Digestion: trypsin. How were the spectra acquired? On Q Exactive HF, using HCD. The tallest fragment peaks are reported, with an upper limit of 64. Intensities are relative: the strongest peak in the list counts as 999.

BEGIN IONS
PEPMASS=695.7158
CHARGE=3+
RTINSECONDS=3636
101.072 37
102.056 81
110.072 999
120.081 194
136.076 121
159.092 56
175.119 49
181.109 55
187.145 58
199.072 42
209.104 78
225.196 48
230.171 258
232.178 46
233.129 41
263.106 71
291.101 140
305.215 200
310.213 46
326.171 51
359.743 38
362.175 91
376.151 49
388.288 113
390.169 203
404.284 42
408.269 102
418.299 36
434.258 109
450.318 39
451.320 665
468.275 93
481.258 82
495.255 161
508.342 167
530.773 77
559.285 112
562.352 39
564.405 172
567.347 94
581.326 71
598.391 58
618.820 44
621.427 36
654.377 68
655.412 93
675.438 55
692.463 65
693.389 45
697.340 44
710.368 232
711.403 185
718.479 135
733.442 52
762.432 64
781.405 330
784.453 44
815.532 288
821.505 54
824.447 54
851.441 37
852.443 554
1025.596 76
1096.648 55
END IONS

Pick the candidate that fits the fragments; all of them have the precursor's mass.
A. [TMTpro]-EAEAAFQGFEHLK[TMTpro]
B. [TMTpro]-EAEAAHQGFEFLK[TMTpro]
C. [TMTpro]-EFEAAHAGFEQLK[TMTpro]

Which one? C, [TMTpro]-EFEAAHAGFEQLK[TMTpro].

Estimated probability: 99%
Assigned peaks: 451.32 (y1), 564.41 (y2), 692.46 (y3), 821.51 (y4), 1025.60 (y6), 434.26 (b1), 581.33 (b2), 710.37 (b3), 781.41 (b4), 852.44 (b5), 495.26 (b6++), 530.77 (b7++), 559.29 (b8++), 697.34 (b10++), 675.44 (y3-NH3), 824.45 (a5), 181.11 (AH-CO internal), 209.10 (AH internal), 101.07 (immonium Q), 102.06 (immonium E), 110.07 (immonium H), 120.08 (immonium F), 305.22 (tag ion)